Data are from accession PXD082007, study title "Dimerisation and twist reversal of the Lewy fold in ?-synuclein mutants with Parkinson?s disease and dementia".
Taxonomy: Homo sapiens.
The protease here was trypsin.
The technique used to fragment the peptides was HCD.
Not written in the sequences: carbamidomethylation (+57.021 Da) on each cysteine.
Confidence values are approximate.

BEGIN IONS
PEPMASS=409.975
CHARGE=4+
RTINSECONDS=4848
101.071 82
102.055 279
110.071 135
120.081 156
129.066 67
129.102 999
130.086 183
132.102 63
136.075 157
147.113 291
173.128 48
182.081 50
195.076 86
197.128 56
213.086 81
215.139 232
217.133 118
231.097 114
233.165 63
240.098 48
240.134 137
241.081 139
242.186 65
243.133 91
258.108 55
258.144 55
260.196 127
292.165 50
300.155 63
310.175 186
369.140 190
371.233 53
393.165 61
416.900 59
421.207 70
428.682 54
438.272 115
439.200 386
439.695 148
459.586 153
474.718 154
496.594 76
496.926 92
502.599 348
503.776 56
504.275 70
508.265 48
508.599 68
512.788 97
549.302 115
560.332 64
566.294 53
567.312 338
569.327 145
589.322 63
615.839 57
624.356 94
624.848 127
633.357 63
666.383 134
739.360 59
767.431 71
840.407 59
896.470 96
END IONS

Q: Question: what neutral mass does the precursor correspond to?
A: With 1.00728 as the proton mass, (m/z − 1.00728) × 4 = 1635.871 Da.

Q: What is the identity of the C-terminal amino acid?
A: Lysine [K].

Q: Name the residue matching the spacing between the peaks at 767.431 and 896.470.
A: gap=129.039; residue=glutamate (E); residue mass=129.043

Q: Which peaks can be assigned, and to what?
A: immonium Q 101.07 | immonium E 102.06 | y1-H2O 129.10 | y1-NH3 130.09 | immonium Y 136.08 | y1 147.11 | a2 215.14 | b2 243.13 | y2-H2O 292.17 | y2 310.18 | int EKY 421.21 | y3 438.27 | y8-H2O++ 503.78 | y8-NH3++ 504.28 | y12+++ 508.60 | y8++ 512.79 | y4-H2O 549.30 | y4 567.31 | y9++ 569.33 | y10-H2O++ 624.36 | y10-NH3++ 624.85 | y10++ 633.36 | y5 666.38 | y6 767.43 | y7 896.47

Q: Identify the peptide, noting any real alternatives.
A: LEEQLKETVEKYK
Conf.: 99%
Other possibilities: none found

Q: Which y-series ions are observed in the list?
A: y1, y2, y3, y4, y5, y6, y7, y8, y9, y10 and y12.

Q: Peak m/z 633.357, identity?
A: m/z 633.357 corresponds to y10++, i.e. the last 10 residues (QLKETVEKYK), charge 2+.

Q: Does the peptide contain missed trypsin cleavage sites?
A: The enzyme failed to cut after K6 and K11, giving a count of 2.